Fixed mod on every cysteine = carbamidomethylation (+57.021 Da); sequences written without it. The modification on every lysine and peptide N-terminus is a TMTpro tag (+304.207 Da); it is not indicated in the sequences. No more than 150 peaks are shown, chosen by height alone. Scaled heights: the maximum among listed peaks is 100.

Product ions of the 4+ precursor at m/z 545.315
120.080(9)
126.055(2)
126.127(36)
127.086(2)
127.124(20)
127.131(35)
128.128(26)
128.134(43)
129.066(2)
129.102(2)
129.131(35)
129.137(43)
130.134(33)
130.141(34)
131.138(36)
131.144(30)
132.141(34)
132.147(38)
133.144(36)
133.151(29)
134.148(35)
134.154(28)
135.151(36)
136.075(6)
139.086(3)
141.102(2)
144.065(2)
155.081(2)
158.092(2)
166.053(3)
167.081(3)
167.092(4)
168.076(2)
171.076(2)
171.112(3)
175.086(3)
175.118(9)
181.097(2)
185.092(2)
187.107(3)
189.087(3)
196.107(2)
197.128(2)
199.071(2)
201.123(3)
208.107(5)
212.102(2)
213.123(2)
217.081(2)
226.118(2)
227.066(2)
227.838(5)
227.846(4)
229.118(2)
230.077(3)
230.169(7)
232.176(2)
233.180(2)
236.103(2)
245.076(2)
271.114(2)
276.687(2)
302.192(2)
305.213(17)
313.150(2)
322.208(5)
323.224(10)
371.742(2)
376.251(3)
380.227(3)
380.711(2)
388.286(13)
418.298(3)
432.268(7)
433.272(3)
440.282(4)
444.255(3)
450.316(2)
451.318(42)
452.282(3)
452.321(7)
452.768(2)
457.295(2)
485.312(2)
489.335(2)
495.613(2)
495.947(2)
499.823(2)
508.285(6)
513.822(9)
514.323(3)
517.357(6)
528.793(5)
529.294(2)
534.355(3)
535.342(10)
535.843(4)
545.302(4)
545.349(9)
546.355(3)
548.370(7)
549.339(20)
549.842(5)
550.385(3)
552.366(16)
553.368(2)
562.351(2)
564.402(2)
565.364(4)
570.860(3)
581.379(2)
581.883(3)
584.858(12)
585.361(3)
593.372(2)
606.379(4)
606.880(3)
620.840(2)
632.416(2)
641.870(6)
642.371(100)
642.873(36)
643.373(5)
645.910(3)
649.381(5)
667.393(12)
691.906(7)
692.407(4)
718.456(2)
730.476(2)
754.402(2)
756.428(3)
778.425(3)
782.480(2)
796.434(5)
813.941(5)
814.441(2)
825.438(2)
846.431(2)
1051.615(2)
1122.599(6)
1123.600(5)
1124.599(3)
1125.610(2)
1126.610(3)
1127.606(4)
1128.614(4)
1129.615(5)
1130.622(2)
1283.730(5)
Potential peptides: {"LRPGALGGAADVEDTK": 0.99}
Modifications: only the fixed ones; Molecular formula: C82[13C]14H162N22[15N]4O30; Cleavages seen: 11 of 15; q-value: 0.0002; Species: Homo sapiens; Neutral mass: 2177.231 Da; Residues whose order the peaks leave open: R2-P3, G4-G7
Fragment ions: {"451.318": "y1+", "552.366": "y2+", "276.687": "y2++", "667.393": "y3+", "796.434": "y4+", "754.402": "y13++", "418.298": "b1+", "485.312": "b7++", "513.822": "b8++", "549.339": "b9++", "584.858": "b10++", "1283.730": "b11+", "642.371": "b11++", "691.906": "b12++", "756.428": "b13++", "813.941": "b14++", "534.355": "y2-H2O+", "535.342": "y2-NH3+", "649.381": "y3-H2O+", "778.425": "y4-H2O+", "782.480": "b5-NH3+", "127.086": "internal PG-CO", "129.066": "internal GA", "155.081": "internal PG", "171.112": "internal LG", "189.087": "internal DT-CO", "199.071": "internal DT-H2O", "201.123": "internal VE-CO", "217.081": "internal DT", "226.118": "internal PGA", "227.066": "internal ED-H2O", "229.118": "internal VE", "245.076": "internal ED", "305.213": "cleaved tag", "126.127": "tag reporter", "127.124": "tag reporter", "127.131": "tag reporter", "128.128": "tag reporter", "128.134": "tag reporter", "129.131": "tag reporter", "129.137": "tag reporter", "130.134": "tag reporter", "130.141": "tag reporter", "131.138": "tag reporter", "131.144": "tag reporter", "132.141": "tag reporter", "132.147": "tag reporter", "133.144": "tag reporter", "133.151": "tag reporter", "134.148": "tag reporter", "134.154": "tag reporter", "135.151": "tag reporter", "452.321": "y1+ isotope", "514.323": "b8++ isotope", "549.842": "b9++ isotope", "553.368": "y2+ isotope", "585.361": "b10++ isotope", "642.873": "b11++ isotope", "643.373": "b11++ 2nd isotope", "692.407": "b12++ isotope", "814.441": "b14++ isotope"}

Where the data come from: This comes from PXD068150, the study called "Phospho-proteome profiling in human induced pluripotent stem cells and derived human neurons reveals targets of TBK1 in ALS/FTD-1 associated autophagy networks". The sample derives from Homo sapiens. The sample: method: TMTpro 18-plex, Orbitrap HCD MS2. The proteins were cleaved with trypsin. Fragmented by HCD.